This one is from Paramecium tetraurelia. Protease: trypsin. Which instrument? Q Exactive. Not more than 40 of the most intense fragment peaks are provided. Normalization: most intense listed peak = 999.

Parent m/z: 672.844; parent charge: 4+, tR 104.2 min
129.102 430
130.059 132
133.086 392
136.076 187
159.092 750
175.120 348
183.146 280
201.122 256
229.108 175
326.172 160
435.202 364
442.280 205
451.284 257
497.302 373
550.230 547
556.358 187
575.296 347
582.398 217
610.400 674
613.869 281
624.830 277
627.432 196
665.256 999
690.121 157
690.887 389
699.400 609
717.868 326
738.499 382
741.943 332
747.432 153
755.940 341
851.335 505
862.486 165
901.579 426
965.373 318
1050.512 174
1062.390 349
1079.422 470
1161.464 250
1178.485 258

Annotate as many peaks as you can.
y1 +R 175.120
y3 +ME 435.202
y4 +D 550.230
y5 +D 665.256
y6 +W 851.335
y7 +N 965.373
y8 +N 1079.422
y9 +V 1178.485
b6 610.400
b7 +K 738.499
b8^2 +Y 451.284
b10^2 +PI 556.358
b11^2 +D 613.869
b13^2 +NG 699.400
b14^2 +I 755.940
b16^2 +VN 862.486
y8-17 1062.390
y9-17 1161.464
b8-18^2 442.280
b13-17^2 690.887
b14-17^2 747.432
PID internal 326.172
imm(Y) 136.076
imm(W) 159.092

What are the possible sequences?
RGVLALKYPIDNGIVNNWDDMER 99%

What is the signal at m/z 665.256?
At m/z 665.256 the ion is y5, which denotes the last 5 residues (DDMER), charge 1+.

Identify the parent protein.
Actin 1 isoform 1 (act1-1, Q867E9), residues 62 to 84 (other genes whose proteins hold it: 1).